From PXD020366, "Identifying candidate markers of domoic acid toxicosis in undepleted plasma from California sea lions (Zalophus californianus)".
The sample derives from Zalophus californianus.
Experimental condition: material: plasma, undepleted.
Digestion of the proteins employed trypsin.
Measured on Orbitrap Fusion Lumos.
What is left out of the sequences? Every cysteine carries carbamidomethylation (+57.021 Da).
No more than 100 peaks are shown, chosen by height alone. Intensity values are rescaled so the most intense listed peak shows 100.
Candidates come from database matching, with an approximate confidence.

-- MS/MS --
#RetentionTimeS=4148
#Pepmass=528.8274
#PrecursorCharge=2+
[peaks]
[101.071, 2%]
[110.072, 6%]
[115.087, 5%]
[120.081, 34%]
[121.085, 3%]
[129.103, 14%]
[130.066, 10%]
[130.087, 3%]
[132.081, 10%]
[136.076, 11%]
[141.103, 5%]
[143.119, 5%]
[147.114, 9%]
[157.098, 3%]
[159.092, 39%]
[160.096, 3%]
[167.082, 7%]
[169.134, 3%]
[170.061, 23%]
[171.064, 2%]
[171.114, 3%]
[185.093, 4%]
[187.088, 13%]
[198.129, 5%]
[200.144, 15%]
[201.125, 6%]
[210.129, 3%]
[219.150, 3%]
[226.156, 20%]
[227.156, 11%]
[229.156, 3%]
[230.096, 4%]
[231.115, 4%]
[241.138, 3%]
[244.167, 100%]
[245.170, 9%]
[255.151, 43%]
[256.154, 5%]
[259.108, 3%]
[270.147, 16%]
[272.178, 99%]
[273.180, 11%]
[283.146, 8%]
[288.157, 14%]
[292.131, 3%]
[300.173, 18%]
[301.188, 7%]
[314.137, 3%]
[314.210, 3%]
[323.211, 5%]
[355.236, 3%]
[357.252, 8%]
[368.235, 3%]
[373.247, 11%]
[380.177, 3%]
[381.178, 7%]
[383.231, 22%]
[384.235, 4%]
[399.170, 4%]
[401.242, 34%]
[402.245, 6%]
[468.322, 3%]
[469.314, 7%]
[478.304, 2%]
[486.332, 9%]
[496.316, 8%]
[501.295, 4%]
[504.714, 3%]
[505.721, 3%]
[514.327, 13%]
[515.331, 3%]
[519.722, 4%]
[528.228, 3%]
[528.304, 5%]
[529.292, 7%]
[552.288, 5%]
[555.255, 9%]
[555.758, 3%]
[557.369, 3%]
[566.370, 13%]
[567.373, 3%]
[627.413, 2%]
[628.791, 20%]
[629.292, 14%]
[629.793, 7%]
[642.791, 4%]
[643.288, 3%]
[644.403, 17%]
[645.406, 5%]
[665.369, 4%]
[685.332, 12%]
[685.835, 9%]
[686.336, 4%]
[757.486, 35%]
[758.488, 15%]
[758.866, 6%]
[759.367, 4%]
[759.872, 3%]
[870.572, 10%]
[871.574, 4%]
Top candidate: WIISSLIPK
Chance of being right: 99%
Modified residues: none
Molecular formula: C52H85N11O12
Calculated mass: 1055.6379 Da
Share of listed intensity explained: 49%
Backbone bonds with an ion: 7 of 8
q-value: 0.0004
Protein match: Coagulation factor V (F5, A0A6P9EXQ9)
Species: Zalophus californianus
Measured neutral mass: 1055.640 Da
Order not fixed by the main ion series: S5-L6
What each peak is:
m/z 147.114: y1+
m/z 244.167: y2+
m/z 357.252: y3+
m/z 557.369: y5+
m/z 644.403: y6+
m/z 757.486: y7+
m/z 870.572: y8+
m/z 300.173: b2+
m/z 129.103: y1-H2O+
m/z 130.087: y1-NH3+
m/z 226.156: y2-H2O+
m/z 227.156: y4-NH3++
m/z 272.178: a2+
m/z 270.147: ISS-H2O internal
m/z 288.157: ISS internal
m/z 314.210: IIS internal
m/z 401.242: IISS internal
m/z 159.092: imm W
m/z 160.096: imm W isotope
m/z 245.170: y2+ isotope
m/z 273.180: a2+ isotope
m/z 402.245: IISS internal isotope
m/z 645.406: y6+ isotope
m/z 758.488: y7+ isotope
m/z 871.574: y8+ isotope